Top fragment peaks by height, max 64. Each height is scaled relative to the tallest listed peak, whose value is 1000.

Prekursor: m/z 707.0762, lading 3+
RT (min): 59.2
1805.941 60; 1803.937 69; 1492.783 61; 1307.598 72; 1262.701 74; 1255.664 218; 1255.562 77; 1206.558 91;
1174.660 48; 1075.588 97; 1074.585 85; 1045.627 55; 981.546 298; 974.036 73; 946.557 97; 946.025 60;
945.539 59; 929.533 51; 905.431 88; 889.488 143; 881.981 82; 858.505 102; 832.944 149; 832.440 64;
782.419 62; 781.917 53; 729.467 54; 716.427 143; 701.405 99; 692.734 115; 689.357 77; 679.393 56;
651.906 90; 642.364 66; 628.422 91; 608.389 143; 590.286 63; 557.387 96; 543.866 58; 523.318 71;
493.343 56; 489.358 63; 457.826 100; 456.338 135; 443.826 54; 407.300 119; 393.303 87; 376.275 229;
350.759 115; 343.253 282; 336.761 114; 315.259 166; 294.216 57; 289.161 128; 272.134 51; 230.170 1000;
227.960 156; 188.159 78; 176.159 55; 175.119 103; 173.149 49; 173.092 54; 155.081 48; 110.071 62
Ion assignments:
376.275 → y1+ +K(tmt)
946.557 → y6+
1045.627 → y7+ +V
523.318 → y7++
1174.660 → y8+ +E
781.917 → y12++
832.440 → y13++ +T
343.253 → b1+ +(tmt)-L
456.338 → b2+ +L
557.387 → b3+ +T
628.422 → b4+ +A
729.467 → b5+ +T
858.505 → b6+ +E
945.539 → b7+ +S
1074.585 → b8+ +E
929.533 → y6-NH3+
315.259 → a1+
701.405 → precursor-NH3+++
230.170 → tag ion
782.419 → y12++ isotope
1075.588 → b8+ isotope
First choice: (tmt)-LLTATESEVATQNRK(tmt) (99%)
PTMs: a TMT 6/10/11-plex tag on the N-terminus and a TMT 6/10/11-plex tag on K15
Formula: C85[13C]8H161N23[15N]2O30
Calculated monoisotopic mass: 2118.2050 Da
Precursor mass error: +0.8 ppm
Explained intensity: 43%
Cleavages seen: 10 of 14
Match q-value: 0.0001
Order not fixed by the main ion series: A10-R14

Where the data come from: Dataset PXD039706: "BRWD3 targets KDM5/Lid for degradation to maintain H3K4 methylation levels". The sample was prepared from Drosophila melanogaster. Sample conditions: material: embryos; time: 18-24 h after egg laying; extract: anti-HA immunoprecipitation; mixed conditions: BRWD3-HA IP and Oregon-R control IP, 3 replicates each. Protein digestion was performed with trypsin. Fragmentation was carried out by HCD, with Orbitrap Fusion as the instrument.